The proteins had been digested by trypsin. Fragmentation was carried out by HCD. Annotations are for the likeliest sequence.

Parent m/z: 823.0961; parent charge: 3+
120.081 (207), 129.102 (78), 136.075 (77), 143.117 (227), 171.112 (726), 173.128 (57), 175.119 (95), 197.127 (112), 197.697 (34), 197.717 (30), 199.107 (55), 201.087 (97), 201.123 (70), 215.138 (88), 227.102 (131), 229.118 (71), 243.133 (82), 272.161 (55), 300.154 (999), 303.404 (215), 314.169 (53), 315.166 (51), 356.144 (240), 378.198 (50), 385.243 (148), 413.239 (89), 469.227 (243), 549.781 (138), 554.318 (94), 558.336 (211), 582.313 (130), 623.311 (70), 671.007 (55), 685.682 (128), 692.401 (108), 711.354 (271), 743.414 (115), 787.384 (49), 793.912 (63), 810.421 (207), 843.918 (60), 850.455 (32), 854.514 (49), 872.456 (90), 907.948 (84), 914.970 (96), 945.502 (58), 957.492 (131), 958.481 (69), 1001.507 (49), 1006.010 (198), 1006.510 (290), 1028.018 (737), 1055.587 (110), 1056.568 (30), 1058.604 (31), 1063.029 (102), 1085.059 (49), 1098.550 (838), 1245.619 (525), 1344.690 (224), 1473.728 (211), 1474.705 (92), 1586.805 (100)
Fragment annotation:
ion	m/z
y1	175.119
y5	558.336
y7	743.414
y8	872.456
y9	1001.507
y10	1098.550
y10²⁺	549.781
y11	1245.619
y11²⁺	623.311
y12	1344.690
y13	1473.728
y14	1586.805
y14²⁺	793.912
y15²⁺	850.455
y16²⁺	914.970
y18²⁺	1028.018
b2	171.112
b3	300.154
b4	413.239
a2	143.117
a3	272.161
a4	385.243
int. PE-CO	199.107
int. AE	201.087
int. EV-CO	201.123
int. EI-CO	215.138
int. PE	227.102
int. EV	229.118
int. EI	243.133
int. AEI	314.169
int. PEE	356.144
int. EIPE	469.227
int. PEELL	582.313
int. PEELLE	711.354
Imm-F	120.081
Best hit: VAEIPEELLEVFPEEGQPGTKR, secure, 99%
Elemental formula: C110H175N27O37 | Calculated mass: 2466.2642 Da | Intensity explained: 74% | Bond coverage: 15 of 21 | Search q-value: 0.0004 | Precursor neutral mass: 2466.266 Da | Order taken from the database: V1-A2, P5-E6, G16-Q17, P18-K21